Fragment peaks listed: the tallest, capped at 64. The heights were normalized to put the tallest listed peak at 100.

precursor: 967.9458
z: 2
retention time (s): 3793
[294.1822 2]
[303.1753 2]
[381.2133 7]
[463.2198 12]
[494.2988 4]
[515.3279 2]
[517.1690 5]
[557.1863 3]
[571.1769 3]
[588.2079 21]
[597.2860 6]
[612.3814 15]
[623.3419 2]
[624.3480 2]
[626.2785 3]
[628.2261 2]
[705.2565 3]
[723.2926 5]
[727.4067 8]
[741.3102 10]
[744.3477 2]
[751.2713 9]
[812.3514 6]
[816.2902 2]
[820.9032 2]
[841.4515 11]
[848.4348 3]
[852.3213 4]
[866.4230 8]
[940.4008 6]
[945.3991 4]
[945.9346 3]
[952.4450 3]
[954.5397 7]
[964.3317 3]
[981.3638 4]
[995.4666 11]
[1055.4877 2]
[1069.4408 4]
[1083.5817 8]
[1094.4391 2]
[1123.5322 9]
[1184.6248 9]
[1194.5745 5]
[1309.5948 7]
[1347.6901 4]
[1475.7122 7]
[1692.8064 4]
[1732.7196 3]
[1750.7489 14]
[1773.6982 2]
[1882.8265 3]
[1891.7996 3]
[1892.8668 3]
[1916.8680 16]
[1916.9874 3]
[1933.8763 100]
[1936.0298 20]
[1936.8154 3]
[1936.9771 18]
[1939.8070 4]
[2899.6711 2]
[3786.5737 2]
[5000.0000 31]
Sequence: ALYDYDAQEQDELSFK
Conf.: 99%
PTMs: none; Precursor mass error: +9.8 ppm; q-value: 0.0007; Order not shown by the fragments: A1-L2, Y3-D4, Q10-D11, F15-K16
Fragment matches:
294.18: y2
381.21: y3
463.22: b4
494.30: y4
557.19: int. YDYD
623.34: y5
626.28: b5
723.29: b6-H2O
741.31: b6
812.35: b7
866.42: y7
940.40: b8
995.47: y8
1069.44: b9
1123.53: y9
1194.57: y10
1309.59: y11
1732.72: y14-H2O
1750.75: y14

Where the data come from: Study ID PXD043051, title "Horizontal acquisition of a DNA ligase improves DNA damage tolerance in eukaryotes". Sample: Adineta vaga. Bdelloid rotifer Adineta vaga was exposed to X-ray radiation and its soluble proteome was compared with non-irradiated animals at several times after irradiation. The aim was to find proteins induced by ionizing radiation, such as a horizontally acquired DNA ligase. Sample conditions: material: whole animal soluble protein extract. The digest was prepared with trypsin. The data come from timsTOF Pro.